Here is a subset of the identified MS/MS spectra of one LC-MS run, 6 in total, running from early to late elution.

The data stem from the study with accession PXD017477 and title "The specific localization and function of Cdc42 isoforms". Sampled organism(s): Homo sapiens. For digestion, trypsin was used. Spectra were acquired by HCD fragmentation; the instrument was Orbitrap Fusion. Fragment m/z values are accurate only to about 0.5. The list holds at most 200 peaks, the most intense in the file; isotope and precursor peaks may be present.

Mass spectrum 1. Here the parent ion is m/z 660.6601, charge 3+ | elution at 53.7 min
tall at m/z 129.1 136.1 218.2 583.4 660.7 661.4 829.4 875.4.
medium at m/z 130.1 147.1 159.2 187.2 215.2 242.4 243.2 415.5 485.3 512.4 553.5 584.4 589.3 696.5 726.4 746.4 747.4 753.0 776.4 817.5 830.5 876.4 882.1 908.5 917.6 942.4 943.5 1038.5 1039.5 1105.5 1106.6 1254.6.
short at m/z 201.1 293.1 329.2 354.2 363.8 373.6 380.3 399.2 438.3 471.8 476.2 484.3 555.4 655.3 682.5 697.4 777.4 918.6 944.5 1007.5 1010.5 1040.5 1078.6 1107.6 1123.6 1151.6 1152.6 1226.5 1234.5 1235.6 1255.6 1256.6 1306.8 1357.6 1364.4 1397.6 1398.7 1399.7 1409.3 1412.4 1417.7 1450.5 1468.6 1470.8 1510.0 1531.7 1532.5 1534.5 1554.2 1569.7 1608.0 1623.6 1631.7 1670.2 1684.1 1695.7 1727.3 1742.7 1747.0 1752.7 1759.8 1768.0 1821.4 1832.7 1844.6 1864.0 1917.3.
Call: RQNIAYEYLCHLEEAK [0.90]
Ion assignments: 129.1 -> a1 or y1-H2O; 136.1 -> immonium Y; 147.1 -> y1; 201.1 -> y2-NH3; 218.2 -> y2; 329.2 -> y3-H2O; 399.2 -> b3; 415.5 -> y7++; 438.3 -> b7++; 471.8 -> y8++; 476.2 -> y4; 512.4 -> b4; 553.5 -> y9++; 555.4 -> a5; 583.4 -> b5; 584.4 -> b5 M+1; 589.3 -> y5; 696.5 -> b11++; 726.4 -> y6; 746.4 -> b6; 747.4 -> b6 M+1; 753.0 -> b12++; 817.5 -> b13++; 829.4 -> y7; 830.5 -> y7 M+1; 875.4 -> b7; 876.4 -> b7 M+1; 882.1 -> b14++; 908.5 -> b15-H2O++; 917.6 -> b15++; 942.4 -> y8; 943.5 -> y8 M+1; 1038.5 -> b8; 1039.5 -> b8 M+1; 1105.5 -> y9; 1106.6 -> y9 M+1; 1123.6 -> a9; 1151.6 -> b9; 1152.6 -> b9 M+1; 1234.5 -> y10; 1235.6 -> y10 M+1; 1254.6 -> b10; 1255.6 -> b10 M+1; 1397.6 -> y11; 1398.7 -> y11 M+1

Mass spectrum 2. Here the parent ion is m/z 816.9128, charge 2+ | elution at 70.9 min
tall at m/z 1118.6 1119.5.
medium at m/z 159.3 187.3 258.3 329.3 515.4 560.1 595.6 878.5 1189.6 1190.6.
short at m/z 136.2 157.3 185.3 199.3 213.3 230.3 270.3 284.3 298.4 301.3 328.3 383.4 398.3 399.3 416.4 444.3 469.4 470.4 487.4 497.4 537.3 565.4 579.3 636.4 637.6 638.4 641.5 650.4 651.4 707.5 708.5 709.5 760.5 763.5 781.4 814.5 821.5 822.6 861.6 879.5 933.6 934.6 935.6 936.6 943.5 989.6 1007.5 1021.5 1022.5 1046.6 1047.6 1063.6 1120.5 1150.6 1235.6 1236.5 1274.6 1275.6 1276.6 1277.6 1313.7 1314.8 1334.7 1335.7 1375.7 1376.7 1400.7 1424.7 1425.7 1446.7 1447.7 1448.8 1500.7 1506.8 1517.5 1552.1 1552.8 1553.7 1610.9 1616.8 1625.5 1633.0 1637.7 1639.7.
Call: SVAWAPSGNLLATCSR [0.90]
Ion assignments: 157.3 -> y1-H2O; 187.3 -> b2; 230.3 -> a3; 258.3 -> b3; 416.4 -> a4; 444.3 -> b4; 487.4 -> a5; 497.4 -> b5-H2O; 515.4 -> b5; 537.3 -> y5; 560.1 -> y11++; 595.6 -> y12++; 650.4 -> y6; 651.4 -> y6 M+1; 763.5 -> y7; 934.6 -> y9; 1021.5 -> y10; 1022.5 -> y10 M+1; 1118.6 -> y11; 1119.5 -> y11 M+1; 1150.6 -> b12-NH3; 1189.6 -> y12; 1190.6 -> y12 M+1; 1375.7 -> y13; 1376.7 -> y13 M+1

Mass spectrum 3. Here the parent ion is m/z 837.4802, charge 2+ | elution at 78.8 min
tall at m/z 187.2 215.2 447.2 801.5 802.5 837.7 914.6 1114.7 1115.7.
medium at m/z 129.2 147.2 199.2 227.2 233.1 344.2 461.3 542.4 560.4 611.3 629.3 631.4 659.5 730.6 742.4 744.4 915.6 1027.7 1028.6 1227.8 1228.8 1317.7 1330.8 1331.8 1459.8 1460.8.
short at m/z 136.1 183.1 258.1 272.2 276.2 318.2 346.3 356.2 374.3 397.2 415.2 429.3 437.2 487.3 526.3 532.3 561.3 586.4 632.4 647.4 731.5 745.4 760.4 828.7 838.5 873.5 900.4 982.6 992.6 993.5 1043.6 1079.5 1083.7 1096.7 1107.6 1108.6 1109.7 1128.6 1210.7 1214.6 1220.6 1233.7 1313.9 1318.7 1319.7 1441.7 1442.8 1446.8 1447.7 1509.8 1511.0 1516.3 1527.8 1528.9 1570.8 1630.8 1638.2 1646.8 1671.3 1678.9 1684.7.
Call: TIECISLIGLAVGKEK [0.90]
Ion assignments: 129.2 -> y1-H2O; 147.2 -> y1; 187.2 -> a2; 215.2 -> b2; 258.1 -> y2-H2O; 276.2 -> y2; 344.2 -> b3; 429.3 -> b4-H2O; 447.2 -> b4; 461.3 -> y4; 532.3 -> a5; 542.4 -> y5-H2O or b5-H2O; 560.4 -> y5 or b5; 629.3 -> b6-H2O; 631.4 -> y6; 632.4 -> y6 M+1; 647.4 -> b6; 730.6 -> y14++; 742.4 -> b7-H2O; 744.4 -> y7; 745.4 -> y7 M+1; 760.4 -> b7; 801.5 -> y8; 802.5 -> y8 M+1; 828.7 -> prec-H2O++; 873.5 -> b8; 914.6 -> y9; 915.6 -> y9 M+1; 1027.7 -> y10; 1028.6 -> y10 M+1; 1043.6 -> b10; 1114.7 -> y11; 1115.7 -> y11 M+1; 1210.7 -> y12-NH3; 1227.8 -> y12; 1228.8 -> y12 M+1; 1313.9 -> y13-NH3; 1330.8 -> y13; 1331.8 -> y13 M+1; 1441.7 -> y14-H2O; 1459.8 -> y14; 1460.8 -> y14 M+1; 1509.8 -> b15-H2O

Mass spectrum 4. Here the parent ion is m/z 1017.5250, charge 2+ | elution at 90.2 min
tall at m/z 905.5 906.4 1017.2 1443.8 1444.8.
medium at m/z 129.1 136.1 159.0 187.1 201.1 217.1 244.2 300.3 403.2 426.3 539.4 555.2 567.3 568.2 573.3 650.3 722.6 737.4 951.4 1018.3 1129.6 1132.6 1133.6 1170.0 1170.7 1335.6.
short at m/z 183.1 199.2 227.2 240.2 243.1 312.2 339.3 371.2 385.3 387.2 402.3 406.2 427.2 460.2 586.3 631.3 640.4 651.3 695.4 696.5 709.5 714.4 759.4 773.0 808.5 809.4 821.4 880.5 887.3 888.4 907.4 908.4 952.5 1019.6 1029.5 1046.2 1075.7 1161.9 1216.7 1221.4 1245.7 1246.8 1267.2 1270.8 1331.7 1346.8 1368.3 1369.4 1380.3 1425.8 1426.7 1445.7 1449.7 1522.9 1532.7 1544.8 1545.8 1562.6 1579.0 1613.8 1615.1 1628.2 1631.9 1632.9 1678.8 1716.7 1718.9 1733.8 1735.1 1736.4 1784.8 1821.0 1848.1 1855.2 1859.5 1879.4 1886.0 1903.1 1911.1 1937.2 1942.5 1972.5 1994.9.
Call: SVLCSTPTINIPASPFMQK [0.90]
Ion assignments: 129.1 -> y1-H2O; 159.0 -> a2; 187.1 -> b2; 300.3 -> b3; 385.3 -> b4-H2O; 403.2 -> b4; 406.2 -> y3; 573.3 -> b6-H2O; 650.3 -> y5; 651.3 -> y5 M+1; 722.6 -> y13++; 737.4 -> y6; 773.0 -> y14++; 808.5 -> y7; 905.5 -> y8; 906.4 -> y8 M+1; 1129.6 -> b11; 1132.6 -> y10; 1133.6 -> y10 M+1; 1245.7 -> y11; 1246.8 -> y11 M+1; 1346.8 -> y12; 1425.8 -> y13-H2O; 1426.7 -> y13-NH3; 1443.8 -> y13; 1444.8 -> y13 M+1; 1544.8 -> y14; 1545.8 -> y14 M+1; 1613.8 -> y15-H2O; 1631.9 -> y15; 1632.9 -> y15 M+1

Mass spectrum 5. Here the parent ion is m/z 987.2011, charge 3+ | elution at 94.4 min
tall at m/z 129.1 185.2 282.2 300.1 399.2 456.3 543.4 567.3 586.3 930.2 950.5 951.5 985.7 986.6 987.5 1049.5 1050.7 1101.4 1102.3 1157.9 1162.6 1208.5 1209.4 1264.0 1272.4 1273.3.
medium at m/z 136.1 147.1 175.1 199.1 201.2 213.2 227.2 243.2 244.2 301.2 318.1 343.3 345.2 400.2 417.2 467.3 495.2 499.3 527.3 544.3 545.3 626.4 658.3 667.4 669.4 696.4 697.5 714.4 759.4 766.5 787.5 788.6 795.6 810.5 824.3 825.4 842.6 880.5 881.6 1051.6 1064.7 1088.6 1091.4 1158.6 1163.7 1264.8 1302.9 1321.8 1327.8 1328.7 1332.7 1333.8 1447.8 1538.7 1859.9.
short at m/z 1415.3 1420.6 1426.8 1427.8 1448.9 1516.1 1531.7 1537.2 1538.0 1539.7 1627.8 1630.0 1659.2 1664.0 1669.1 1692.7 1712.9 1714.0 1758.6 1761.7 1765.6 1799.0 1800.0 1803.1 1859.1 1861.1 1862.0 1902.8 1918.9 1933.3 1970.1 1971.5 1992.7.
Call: DTTVQTLTLQPSVKDGLIVYEDSPLVK [0.99]
Modified residues: none
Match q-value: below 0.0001
Ion assignments: 129.1 -> y1-H2O; 136.1 -> immonium Y; 147.1 -> y1; 199.1 -> b2-H2O; 300.1 -> b3-H2O; 318.1 -> b3; 399.2 -> b4-H2O; 400.2 -> b4-H2O M+1; 417.2 -> b4; 456.3 -> y4; 527.3 -> b5-H2O; 543.4 -> y5; 658.3 -> y6; 759.4 -> b7; 787.5 -> y7; 881.6 -> y16++ or y24+++; 930.2 -> y17++; 950.5 -> y8; 951.5 -> y8 M+1; 1049.5 -> y9; 1101.4 -> y20++; 1157.9 -> y21++; 1162.6 -> y10; 1163.7 -> y10 M+1; 1208.5 -> y22++; 1272.4 -> y23++; 1321.8 -> y24++; 1332.7 -> y12; 1333.8 -> y12 M+1; 1447.8 -> y13; 1448.9 -> y13 M+1; 1627.8 -> b15; 1859.1 -> y17; 1859.9 -> y17 M+1

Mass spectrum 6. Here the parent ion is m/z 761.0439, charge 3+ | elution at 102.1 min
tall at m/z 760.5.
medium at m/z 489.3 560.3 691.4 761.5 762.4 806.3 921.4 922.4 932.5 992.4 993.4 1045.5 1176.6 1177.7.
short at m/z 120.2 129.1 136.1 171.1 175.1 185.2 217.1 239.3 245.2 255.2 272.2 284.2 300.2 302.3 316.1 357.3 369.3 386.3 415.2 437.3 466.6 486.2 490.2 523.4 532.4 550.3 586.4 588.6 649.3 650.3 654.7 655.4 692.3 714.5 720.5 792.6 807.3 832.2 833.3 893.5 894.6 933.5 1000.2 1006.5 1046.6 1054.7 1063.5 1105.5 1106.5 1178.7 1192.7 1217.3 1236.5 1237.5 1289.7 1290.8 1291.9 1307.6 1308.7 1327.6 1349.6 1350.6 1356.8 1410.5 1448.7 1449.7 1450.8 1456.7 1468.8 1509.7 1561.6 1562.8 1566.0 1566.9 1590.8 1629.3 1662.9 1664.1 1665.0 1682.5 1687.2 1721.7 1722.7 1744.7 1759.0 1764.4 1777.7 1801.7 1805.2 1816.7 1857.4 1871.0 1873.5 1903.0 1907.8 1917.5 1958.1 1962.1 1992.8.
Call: LGIPDSHIVLMLADDMACNPR [0.90]
Ion assignments: 171.1 -> b2; 175.1 -> y1; 245.2 -> y4++; 255.2 -> y2-NH3; 272.2 -> y2; 284.2 -> b3; 369.3 -> y3-NH3; 386.3 -> y3; 489.3 -> y4; 490.2 -> y4 M+1; 523.4 -> b10++; 560.3 -> y5; 588.6 -> b11++; 691.4 -> y6; 720.5 -> b7; 806.3 -> y7; 807.3 -> y7 M+1; 893.5 -> y16++; 921.4 -> y8; 922.4 -> y8 M+1; 932.5 -> b9; 933.5 -> b9 M+1; 992.4 -> y9; 993.4 -> y9 M+1; 1045.5 -> b10; 1046.6 -> b10 M+1; 1105.5 -> y10; 1106.5 -> y10 M+1; 1176.6 -> b11; 1177.7 -> b11 M+1; 1236.5 -> y11; 1237.5 -> y11 M+1; 1289.7 -> b12; 1290.8 -> b12 M+1; 1349.6 -> y12; 1350.6 -> y12 M+1; 1448.7 -> y13; 1449.7 -> y13 M+1; 1561.6 -> y14; 1562.8 -> y14 M+1; 1590.8 -> b15